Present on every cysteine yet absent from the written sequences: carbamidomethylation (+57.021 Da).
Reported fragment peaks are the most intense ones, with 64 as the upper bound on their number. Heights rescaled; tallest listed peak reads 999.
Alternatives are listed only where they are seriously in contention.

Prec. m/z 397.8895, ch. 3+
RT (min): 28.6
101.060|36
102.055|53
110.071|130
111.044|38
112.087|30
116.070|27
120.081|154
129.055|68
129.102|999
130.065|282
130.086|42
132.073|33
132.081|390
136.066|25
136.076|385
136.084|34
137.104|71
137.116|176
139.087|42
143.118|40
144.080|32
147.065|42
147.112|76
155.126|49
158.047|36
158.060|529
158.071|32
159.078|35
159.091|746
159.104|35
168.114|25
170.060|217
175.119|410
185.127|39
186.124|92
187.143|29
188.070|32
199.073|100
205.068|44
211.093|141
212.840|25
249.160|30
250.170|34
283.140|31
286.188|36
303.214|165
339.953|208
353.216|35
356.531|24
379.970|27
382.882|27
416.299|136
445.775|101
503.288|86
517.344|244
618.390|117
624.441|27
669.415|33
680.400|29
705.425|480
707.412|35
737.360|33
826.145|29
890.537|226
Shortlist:
- WDGKSTTIKR: 0.99
PTMs: none | Molecular formula: C52H86N16O16 | Calculated monoisotopic mass: 1190.6408 Da | Intensity explained: 36% | Bonds covered: 8 of 9 | From protein: Fatty acid-binding protein, adipocyte (FABP4, P15090) | Protein's organism: Homo sapiens | Stretches of unproven order: G3-K4
Interpreted peaks: 175.12 (y1); 303.21 (y2); 416.30 (y3); 517.34 (y4); 618.39 (y5); 705.43 (y6); 353.22 (y6++); 890.54 (y8); 445.78 (y8++); 503.29 (y9++); 286.19 (y2-NH3); 250.17 (y4-H2O++); 112.09 (R-NH3 immonium); 159.09 (W immonium)

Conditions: organism=Homo sapiens. Sample details: material: breast tumour tissue (FFPE) spiked with super-SILAC mix. The enzyme used for digestion was trypsin. Fragmentation used: HCD.